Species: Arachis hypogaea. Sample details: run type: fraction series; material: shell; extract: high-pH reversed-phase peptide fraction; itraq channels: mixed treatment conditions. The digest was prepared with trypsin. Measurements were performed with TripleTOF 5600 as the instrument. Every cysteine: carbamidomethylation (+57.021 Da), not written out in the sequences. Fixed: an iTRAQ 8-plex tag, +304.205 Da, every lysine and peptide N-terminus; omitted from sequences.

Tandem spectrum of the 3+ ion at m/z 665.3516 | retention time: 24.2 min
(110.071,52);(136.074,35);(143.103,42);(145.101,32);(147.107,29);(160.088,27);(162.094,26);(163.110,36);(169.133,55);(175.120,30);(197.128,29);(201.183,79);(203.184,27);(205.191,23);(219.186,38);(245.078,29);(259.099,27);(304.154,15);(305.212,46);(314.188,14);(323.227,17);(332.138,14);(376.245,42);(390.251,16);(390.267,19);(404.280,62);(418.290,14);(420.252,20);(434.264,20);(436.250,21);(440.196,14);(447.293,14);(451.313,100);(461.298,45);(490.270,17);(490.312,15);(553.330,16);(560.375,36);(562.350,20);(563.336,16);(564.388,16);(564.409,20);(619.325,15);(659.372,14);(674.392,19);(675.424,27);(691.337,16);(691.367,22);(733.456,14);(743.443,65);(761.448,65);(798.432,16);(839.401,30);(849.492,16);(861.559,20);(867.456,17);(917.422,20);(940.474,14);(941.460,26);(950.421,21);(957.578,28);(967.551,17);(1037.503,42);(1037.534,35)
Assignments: 175.120 [y1]; 490.270 [y4]; 619.325 [y5]; 839.401 [y7]; 1037.503 [y9]; 404.280 [b1]; 461.298 [b2]; 560.375 [b3]; 761.448 [b6]; 957.578 [b8]; 743.443 [b6-H2O]; 733.456 [a6]; 136.074 [imm. Y]; 305.212 [intact tag]
Top hit: VGVGGSPVPTGYEFAPR (confident)
PTMs: only the fixed ones
Error: -12.3 ppm
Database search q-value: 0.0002
Order not shown by the fragments: G4-S6, P7-V8, P9-T10, G11-Y12, F14-P16